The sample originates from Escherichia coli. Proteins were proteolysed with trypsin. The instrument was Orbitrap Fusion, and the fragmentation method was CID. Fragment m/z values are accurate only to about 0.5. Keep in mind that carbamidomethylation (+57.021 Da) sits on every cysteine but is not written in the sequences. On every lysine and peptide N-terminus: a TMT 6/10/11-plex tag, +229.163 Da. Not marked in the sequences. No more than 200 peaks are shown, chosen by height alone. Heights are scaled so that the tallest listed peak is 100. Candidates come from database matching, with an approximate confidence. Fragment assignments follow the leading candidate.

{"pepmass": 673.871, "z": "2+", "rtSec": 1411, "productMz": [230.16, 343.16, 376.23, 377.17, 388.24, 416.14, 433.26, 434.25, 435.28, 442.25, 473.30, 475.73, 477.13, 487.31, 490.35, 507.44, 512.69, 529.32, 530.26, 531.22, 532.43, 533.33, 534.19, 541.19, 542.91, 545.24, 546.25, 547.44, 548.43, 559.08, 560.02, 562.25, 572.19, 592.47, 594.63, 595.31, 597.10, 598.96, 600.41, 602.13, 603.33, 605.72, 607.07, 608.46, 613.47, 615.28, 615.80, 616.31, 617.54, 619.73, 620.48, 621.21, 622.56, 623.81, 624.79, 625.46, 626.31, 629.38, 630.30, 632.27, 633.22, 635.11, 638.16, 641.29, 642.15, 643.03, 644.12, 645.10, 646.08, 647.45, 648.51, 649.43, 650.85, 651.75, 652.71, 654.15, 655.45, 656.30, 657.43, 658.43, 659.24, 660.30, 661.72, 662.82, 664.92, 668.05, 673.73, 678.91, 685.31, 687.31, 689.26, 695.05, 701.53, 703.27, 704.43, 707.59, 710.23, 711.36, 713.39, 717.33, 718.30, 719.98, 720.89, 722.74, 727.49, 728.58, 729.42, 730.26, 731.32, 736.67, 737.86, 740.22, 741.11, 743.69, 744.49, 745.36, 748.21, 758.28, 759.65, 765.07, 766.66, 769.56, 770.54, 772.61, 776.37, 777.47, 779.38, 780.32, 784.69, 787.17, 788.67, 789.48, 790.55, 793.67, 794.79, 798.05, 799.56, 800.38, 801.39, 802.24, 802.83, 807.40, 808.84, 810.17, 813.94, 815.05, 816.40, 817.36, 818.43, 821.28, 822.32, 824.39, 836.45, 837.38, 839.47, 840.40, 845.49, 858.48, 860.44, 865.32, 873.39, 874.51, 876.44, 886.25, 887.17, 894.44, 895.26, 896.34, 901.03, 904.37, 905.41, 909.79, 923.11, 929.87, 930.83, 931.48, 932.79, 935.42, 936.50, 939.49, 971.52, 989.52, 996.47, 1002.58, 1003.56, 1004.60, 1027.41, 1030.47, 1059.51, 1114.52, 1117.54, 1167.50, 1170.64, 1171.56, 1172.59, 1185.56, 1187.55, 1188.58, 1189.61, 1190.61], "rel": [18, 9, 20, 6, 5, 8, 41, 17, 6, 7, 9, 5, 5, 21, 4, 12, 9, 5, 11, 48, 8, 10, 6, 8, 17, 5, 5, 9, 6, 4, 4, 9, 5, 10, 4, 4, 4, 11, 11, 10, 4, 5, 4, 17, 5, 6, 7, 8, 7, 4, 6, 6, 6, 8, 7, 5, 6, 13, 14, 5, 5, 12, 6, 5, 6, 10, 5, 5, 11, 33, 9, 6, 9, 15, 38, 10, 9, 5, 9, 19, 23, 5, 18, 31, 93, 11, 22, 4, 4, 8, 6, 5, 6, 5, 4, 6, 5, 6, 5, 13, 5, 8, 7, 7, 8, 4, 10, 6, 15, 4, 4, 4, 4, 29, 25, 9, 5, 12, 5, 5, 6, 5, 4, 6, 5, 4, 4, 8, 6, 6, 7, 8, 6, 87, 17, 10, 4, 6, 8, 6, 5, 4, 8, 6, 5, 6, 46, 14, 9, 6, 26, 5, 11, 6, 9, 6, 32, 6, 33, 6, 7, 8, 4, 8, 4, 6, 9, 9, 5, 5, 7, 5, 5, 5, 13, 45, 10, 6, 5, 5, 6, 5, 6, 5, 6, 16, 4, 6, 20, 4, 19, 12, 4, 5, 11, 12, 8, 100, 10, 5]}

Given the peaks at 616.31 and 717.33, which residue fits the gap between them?
Measured gap 101.02 versus residue mass 101.05: a match to threonine (T).

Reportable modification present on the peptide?
None to report.

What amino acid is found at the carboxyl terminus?
Arginine, symbol R.

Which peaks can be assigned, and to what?
a1 at 388.24, y3 or b1 at 416.14, y4 at 487.31, b2 at 531.22, y5 at 616.31, b3 at 630.30, precursor-H2O 2+ at 664.92, b4-H2O at 713.39, y6 at 717.33, y6 iso1 at 718.30, b4 at 731.32, y7 at 816.40, y7 iso1 at 817.36, b5 at 860.44, y8 at 931.48, b7 at 1059.51, b8 at 1172.59

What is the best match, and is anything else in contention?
{"WDVTEAQIR": "99%"}

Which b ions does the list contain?
b2, b3, b4, b5, b7 and b8.

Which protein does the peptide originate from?
GMP synthase [glutamine-hydrolyzing] (guaA, P64295), residues 39 to 47.

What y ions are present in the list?
y4, y5, y6, y7 and y8.

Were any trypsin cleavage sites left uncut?
No missed sites.